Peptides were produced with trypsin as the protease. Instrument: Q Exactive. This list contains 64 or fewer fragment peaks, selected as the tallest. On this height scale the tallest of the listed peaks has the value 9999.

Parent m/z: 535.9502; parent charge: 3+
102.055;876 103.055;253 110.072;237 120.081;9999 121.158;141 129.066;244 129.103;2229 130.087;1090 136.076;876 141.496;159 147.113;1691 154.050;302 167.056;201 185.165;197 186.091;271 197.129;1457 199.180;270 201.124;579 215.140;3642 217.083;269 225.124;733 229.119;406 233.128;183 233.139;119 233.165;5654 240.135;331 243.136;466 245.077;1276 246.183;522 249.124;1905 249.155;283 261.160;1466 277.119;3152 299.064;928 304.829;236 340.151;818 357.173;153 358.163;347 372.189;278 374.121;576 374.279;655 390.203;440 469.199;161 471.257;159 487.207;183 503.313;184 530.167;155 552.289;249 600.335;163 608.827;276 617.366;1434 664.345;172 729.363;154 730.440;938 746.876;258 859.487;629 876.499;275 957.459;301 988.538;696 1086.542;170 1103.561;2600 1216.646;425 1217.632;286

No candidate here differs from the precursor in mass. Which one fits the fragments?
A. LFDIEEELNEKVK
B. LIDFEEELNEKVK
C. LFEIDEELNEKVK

C, i.e. LFEIDEELNEKVK. Tally of matched b and y ions: 10 for A, 9 for B and 15 for C.

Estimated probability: 99%
Annotation:
immonium E: 102.06
immonium F: 120.08
y1-H2O: 129.10
y1-NH3: 130.09
y1: 147.11
int. ID-CO: 201.12
int. EI-CO: 215.14
int. DE-CO: 217.08
int. EI-H2O: 225.12
int. ID: 229.12
a2: 233.17
int. EI: 243.14
int. DE: 245.08
y2: 246.18
int. FE-CO: 249.12
b2: 261.16
int. FE: 277.12
int. EID-H2O: 340.15
int. EID: 358.16
b3-H2O: 372.19
int. DEE: 374.12
y3: 374.28
b3: 390.20
int. NEKV: 471.26
int. EIDE: 487.21
y4: 503.31
y9 2+: 552.29
y5-NH3: 600.34
y10 2+: 608.83
y5: 617.37
y11-H2O 2+: 664.35
y6: 730.44
y12 2+: 746.88
y7: 859.49
y8: 988.54
y9-NH3: 1086.54
y9: 1103.56
y10: 1216.65